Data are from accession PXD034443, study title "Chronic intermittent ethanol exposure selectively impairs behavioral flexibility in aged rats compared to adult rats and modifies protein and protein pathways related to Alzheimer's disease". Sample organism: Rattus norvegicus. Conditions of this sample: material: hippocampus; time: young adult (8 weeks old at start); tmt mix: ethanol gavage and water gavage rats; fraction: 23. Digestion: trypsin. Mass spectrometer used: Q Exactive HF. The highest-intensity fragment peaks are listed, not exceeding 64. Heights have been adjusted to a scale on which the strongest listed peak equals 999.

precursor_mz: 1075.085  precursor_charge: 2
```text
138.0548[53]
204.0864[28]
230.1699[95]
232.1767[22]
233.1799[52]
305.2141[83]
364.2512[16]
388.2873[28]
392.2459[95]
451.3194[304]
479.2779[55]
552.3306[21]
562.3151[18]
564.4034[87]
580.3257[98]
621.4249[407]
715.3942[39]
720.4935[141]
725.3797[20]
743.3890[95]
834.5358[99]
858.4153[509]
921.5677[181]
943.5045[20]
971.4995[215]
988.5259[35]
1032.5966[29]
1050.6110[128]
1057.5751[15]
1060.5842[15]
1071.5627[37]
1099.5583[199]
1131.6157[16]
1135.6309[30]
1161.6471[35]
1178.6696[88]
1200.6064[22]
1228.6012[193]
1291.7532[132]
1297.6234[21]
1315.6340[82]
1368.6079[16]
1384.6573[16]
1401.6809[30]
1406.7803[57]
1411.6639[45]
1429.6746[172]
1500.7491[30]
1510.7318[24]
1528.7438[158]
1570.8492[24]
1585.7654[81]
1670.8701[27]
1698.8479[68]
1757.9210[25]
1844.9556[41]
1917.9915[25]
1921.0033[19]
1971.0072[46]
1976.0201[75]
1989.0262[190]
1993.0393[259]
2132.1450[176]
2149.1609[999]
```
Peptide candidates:
* (tmtpro)-SSTYDLQESNVGLK(tmtpro), high
Modified residues: a TMTpro tag on the N-terminus and a TMTpro tag on K14; Elemental formula: C81[13C]14H155N19[15N]4O32; Share of listed intensity explained: 80%; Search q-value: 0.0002; Source protein: Septin (Septin6, A0A8I6AA08); Residues: 83-96; Taxon: Rattus norvegicus; Measured neutral mass: 2148.155 Da; Stretches of unproven order: none
Ions assigned: 305.2141 = cleaved tag, 364.2512 = a1, 392.2459 = b1, 451.3194 = y1, 479.2779 = b2, 552.3306 = a3, 562.3151 = b3-H2O, 564.4034 = y2, 580.3257 = b3, 621.4249 = y3, 715.3942 = a4, 720.4935 = y4, 725.3797 = b4-H2O, 743.3890 = b4, 834.5358 = y5, 858.4153 = b5, 921.5677 = y6, 943.5045 = a6, 971.4995 = b6, 1032.5966 = y7-H2O, 1050.6110 = y7, 1071.5627 = a7, 1099.5583 = b7, 1161.6471 = y8-NH3, 1178.6696 = y8, 1200.6064 = a8, 1228.6012 = b8, 1291.7532 = y9, 1297.6234 = b9-H2O, 1315.6340 = b9, 1401.6809 = a10, 1406.7803 = y10, 1411.6639 = b10-H2O, 1429.6746 = b10, 1500.7491 = a11, 1510.7318 = b11-H2O, 1528.7438 = b11, 1585.7654 = b12, 1698.8479 = b13, 1757.9210 = y13, 2149.1609 = parent